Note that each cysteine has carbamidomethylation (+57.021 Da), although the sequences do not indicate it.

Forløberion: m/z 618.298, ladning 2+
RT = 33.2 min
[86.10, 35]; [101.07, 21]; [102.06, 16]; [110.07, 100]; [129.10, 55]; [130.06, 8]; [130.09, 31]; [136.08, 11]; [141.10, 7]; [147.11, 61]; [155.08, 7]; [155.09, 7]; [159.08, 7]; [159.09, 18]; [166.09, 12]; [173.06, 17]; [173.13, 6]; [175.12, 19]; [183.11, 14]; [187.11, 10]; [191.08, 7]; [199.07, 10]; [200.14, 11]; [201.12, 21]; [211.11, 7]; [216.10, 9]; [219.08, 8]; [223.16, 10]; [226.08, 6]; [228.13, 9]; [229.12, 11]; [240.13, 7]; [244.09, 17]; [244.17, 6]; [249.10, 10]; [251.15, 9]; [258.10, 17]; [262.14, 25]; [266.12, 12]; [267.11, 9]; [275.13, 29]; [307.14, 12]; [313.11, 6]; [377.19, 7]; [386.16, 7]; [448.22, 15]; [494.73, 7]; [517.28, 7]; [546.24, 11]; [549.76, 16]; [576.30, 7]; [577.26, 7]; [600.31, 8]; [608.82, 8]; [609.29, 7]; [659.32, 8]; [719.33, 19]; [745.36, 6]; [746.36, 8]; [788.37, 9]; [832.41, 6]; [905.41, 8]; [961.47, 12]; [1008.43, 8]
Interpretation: HHEAAIEWDK - very strong, 99%
Formula: C55H78N16O17
Intensity explained: 53%
Bonds covered: 8 of 9
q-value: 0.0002
Peak labels: 86.10 imm. L/I; 102.06 imm. E; 110.07 imm. H; 129.10 y1-H2O; 130.09 y1-NH3; 147.11 y1; 159.09 imm. W; 249.10 HE-H2O internal; 262.14 y2; 267.11 HE internal; 275.13 b2; 386.16 b3-H2O; 448.22 y3; 546.24 b5; 549.76 y9^2; 577.26 y4; 609.29 parent-H2O^2; 659.32 b6; 788.37 b7; 832.41 y7; 961.47 y8

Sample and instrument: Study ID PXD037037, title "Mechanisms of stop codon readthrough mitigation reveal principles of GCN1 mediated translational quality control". Species in the dataset: Caenorhabditis elegans and Homo sapiens. enzyme=trypsin. The peptide ions were fragmented by HCD; the mass spectrometer was Q Exactive HF.